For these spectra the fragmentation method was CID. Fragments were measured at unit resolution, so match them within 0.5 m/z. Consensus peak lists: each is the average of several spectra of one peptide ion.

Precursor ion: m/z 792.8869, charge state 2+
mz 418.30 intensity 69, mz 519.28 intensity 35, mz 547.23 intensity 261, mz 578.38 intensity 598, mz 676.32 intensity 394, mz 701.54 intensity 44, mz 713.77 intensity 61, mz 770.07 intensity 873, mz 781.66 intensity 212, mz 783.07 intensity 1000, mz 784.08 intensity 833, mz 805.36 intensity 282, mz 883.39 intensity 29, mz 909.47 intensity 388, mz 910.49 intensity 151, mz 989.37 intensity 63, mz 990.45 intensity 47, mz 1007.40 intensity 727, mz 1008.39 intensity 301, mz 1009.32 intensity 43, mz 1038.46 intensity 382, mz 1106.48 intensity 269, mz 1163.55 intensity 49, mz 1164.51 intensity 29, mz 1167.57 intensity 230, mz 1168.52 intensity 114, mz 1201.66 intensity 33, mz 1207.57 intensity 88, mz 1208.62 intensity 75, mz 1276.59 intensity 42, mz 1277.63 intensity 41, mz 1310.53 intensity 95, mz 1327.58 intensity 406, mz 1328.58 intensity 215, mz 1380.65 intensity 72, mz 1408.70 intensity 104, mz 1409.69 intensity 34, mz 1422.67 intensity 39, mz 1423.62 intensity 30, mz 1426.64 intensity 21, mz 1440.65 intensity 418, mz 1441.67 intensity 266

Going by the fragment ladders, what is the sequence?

Neutral mass 1583.759 Da (precursor m/z 792.8869, 2+).

y ions: C-terminus first, starting mass water plus a proton (19.018):
y? 578.38: +559.36 = a stretch that the mass alone does not identify
y? 909.47: +331.09 = a stretch that the mass alone does not identify
y? 1038.46: +128.99 = E
y? 1167.57: +129.11 = E
y? 1327.58: +160.01 = perhaps C + G (order unknown)
Whole peptide (MH+) minus the last y ion: 257.19 = L/I with the terminal +144.10

b ions, from the N-terminus, starting at a proton (1.007):
b2 418.30: +417.29 = perhaps S + W, after taking off the terminal +144.10 (order unknown)
b3 547.23: +128.93 = E
b4 676.32: +129.09 = E
b5 805.36: +129.04 = E
b7 1007.40: +202.04 = perhaps A + M, or C + V, or D + S, or T + T (order unknown)
b8 1106.48: +99.08 = V
b9 1207.57: +101.09 = T
MH+ less water exceeds the last b ion by 359.19, corresponding to perhaps K(+144.10) + S (order unknown)

Sequence with mass gaps: [+144.1021]-L<160.01>EEE<202.04>VT<359.19>. Any L could be I.

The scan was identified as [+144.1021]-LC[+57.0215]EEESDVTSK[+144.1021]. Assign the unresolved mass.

The gap of 160.01 is C[+57.0215], calculated 160.031.
The gap of 202.04 is SD, calculated 202.059.
The gap of 359.19 is SK[+144.1021], calculated 359.229.
The whole peptide comes to 1583.759 Da, against 1583.759 measured.

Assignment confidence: near certain
Marked peaks: 418.30 = b2; 519.28 = a3; 547.23 = b3; 578.38 = y4; 676.32 = b4; 805.36 = b5; 909.47 = y7; 910.49 = y7+i; 989.37 = b7-H2O; 990.45 = b7-H2O+i; 1007.40 = b7; 1008.39 = b7+i; 1038.46 = y8; 1106.48 = b8; 1167.57 = y9; 1168.52 = y9+i; 1207.57 = b9; 1208.62 = b9+i; 1276.59 = b10-H2O; 1277.63 = b10-H2O+i; 1310.53 = y10-NH3; 1327.58 = y10; 1328.58 = y10+i